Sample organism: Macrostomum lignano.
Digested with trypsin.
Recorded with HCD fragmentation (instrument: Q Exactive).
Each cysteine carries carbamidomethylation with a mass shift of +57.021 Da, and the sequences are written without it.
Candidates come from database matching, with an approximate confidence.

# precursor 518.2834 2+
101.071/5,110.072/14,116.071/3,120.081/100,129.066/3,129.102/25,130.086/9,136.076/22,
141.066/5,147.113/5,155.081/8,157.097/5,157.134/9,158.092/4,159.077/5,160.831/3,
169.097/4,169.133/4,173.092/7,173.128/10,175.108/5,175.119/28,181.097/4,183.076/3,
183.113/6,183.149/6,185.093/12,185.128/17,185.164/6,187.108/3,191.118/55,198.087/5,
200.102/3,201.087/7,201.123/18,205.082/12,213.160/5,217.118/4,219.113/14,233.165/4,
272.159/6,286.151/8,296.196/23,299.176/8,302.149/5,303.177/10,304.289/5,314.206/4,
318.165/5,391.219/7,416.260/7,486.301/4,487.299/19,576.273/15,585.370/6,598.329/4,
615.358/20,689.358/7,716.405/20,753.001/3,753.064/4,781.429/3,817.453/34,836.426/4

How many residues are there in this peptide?
9 residues.

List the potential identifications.
AFTTQALQR
P(correct): 99%

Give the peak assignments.
175.119 is y1, 303.177 is y2, 416.260 is y3, 487.299 is y4, 615.358 is y5, 716.405 is y6, 817.453 is y7, 219.113 is b2, 158.092 is y1-NH3, 286.151 is y2-NH3, 598.329 is y5-NH3, 302.149 is b3-H2O, 191.118 is a2, 157.134 is int. AL-CO, 185.128 is int. AL, 200.102 is int. QA, 101.071 is imm(Q), 120.081 is imm(F)

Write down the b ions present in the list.
b2.

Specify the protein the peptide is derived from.
Parkin coregulated gene protein (A0A1I8HRC5), residues 16 to 24.

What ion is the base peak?
The peak at m/z 120.081 comes from imm(F), that is, the immonium ion of phenylalanine.

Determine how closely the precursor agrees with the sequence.
Taking 518.2827 as the calculated m/z, the error equals +1.3 ppm.